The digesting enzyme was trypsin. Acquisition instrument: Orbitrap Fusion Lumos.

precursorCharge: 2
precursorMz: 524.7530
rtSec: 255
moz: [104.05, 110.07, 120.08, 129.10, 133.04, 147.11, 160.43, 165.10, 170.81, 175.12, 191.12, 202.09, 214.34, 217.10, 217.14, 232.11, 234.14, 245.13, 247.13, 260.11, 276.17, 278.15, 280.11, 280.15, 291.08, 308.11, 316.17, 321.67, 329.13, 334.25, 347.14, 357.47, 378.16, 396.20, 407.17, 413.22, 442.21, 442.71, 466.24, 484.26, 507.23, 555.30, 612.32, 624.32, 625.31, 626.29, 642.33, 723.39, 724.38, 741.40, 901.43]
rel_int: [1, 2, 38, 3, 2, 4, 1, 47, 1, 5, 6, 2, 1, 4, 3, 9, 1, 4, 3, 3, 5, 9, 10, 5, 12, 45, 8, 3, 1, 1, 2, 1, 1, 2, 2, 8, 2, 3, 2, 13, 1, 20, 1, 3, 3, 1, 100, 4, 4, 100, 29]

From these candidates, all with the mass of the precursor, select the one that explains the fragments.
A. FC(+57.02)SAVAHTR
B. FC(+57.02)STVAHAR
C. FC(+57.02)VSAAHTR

It's C: FC(+57.02)VSAAHTR. b and y ions matched in the spectrum: 7 for A, 4 for B and 12 for C.

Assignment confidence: 0.99
Interpreted peaks:
imm(H): 110.07
imm(F): 120.08
imm(C(cam)): 133.04
y(1): 175.12
int. C(+57.02)V-CO: 232.11
int. C(+57.02)V: 260.11
y(2): 276.17
y(5)++: 278.15
a(2): 280.11
b(2): 308.11
y(6)++: 321.67
int. C(+57.02)VS-H2O: 329.13
int. C(+57.02)VS: 347.14
y(3)-NH3: 396.20
b(3): 407.17
y(3): 413.22
y(8)-H2O++: 442.21
y(8)-NH3++: 442.71
y(4): 484.26
y(5): 555.30
y(6)-H2O: 624.32
y(6)-NH3: 625.31
y(6): 642.33
y(7)-H2O: 723.39
y(7)-NH3: 724.38
y(7): 741.40
y(8): 901.43